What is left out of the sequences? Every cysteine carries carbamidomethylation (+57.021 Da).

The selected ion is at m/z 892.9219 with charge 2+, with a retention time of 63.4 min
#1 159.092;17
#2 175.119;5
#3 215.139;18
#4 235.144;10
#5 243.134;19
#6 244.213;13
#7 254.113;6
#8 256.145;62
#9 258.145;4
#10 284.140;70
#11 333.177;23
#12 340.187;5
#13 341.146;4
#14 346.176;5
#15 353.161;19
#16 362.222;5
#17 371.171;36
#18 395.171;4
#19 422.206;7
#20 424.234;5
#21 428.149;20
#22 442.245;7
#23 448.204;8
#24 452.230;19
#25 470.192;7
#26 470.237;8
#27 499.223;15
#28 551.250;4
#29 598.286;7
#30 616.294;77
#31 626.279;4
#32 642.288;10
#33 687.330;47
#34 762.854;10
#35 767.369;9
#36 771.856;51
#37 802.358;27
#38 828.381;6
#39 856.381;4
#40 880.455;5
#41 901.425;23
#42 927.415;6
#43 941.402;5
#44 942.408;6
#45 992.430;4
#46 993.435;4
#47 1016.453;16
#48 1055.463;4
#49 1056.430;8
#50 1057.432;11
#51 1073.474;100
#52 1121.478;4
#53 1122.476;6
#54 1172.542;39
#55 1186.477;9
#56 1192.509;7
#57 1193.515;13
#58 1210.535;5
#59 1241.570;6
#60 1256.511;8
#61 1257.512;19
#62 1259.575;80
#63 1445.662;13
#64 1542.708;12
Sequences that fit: {"LEPWSVGDVDAPADGEK": 0.99}
PTMs: none | Elemental formula: C78H117N19O29 | Theoretical neutral mass: 1783.8265 Da | Error: +1.6 ppm | Bonds covered: 12 of 16 | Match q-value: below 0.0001 | Protein match: cysteine--tRNA ligase (EHI_169700, C4M8V1) | Location: 259-275 | Organism: Entamoeba histolytica | Neutral mass: 1783.829 Da
Ions assigned: 333.18 y3, 448.20 y4, 616.29 y6, 687.33 y7, 802.36 y8, 901.43 y9, 1016.45 y10, 1073.47 y11, 1172.54 y12, 1259.58 y13, 1445.66 y14, 1542.71 y15, 771.86 y15++, 243.13 b2, 340.19 b3, 258.15 y2-H2O, 598.29 y6-H2O, 1055.46 y11-H2O, 1241.57 y13-H2O, 762.85 y15-H2O++, 215.14 a2, 256.15 int(PW-CO), 284.14 int(PW), 341.15 int(PADG), 353.16 int(PWS-H2O), 371.17 int(PWS), 470.19 int(PADGE), 470.24 int(PWSV), 642.29 int(PWSVGD), 159.09 Imm-W

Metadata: This one is from Entamoeba histolytica HM-1:IMSS. The study asks which proteins bind the Rho small GTPase EhRacM, a negative regulator of macropinocytosis in Entamoeba histolytica. HA-tagged EhRacM and an empty HA vector (mock) were expressed in trophozoites, crosslinked, and immunoprecipitated with anti-HA. Three independent co-IP pairs were analysed by shotgun proteomics. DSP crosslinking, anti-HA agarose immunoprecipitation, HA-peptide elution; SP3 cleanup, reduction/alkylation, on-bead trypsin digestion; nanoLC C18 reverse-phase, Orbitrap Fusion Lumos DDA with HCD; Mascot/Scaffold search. Sample details: strain: HM-1:IMSS; material: trophozoites; genotype: HA-EhRacM overexpression; treatment: DSP crosslinking; medium: BIS medium; extract: anti-HA co-immunoprecipitation eluate. Proteins were digested with trypsin. What were the spectra measured on? Orbitrap Fusion Lumos.